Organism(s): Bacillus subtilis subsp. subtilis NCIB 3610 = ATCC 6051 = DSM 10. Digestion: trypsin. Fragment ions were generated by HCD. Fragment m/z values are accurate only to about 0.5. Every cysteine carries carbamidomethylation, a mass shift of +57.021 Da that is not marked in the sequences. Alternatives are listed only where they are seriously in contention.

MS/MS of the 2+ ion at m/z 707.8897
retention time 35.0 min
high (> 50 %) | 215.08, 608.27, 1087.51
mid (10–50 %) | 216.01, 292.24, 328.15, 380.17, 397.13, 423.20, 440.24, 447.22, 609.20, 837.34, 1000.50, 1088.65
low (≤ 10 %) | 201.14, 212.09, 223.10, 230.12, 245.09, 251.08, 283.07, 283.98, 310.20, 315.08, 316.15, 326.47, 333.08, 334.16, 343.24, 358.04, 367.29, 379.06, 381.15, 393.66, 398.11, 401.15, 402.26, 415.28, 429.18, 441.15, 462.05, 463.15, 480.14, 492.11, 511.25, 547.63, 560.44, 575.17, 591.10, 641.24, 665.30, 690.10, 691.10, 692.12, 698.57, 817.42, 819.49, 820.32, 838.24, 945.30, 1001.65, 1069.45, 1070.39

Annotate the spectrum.
y6 608.27
y10 1087.51
b2 215.08
y8 837.34
y4 440.24
y10 iso1 1088.65
y6 iso1 609.20
y9 1000.50
y4-NH3 423.20
b3 328.15
b4-H2O 397.13
y8-H2O 819.49
y8 iso1 838.24
y10-H2O 1069.45
b4 415.28
y5 511.25
y4 iso1 441.15
y3 343.24
y9 iso1 1001.65
b3-H2O 310.20

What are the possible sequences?
TLISYQTPAPPAR
Confidence: 99%

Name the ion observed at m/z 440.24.
The ion y4 gives the peak at m/z 440.24; it corresponds to the last 4 residues (PPAR), charge 1+.

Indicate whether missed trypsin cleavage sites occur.
Missed cleavages: none.

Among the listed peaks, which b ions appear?
b2, b3 and b4.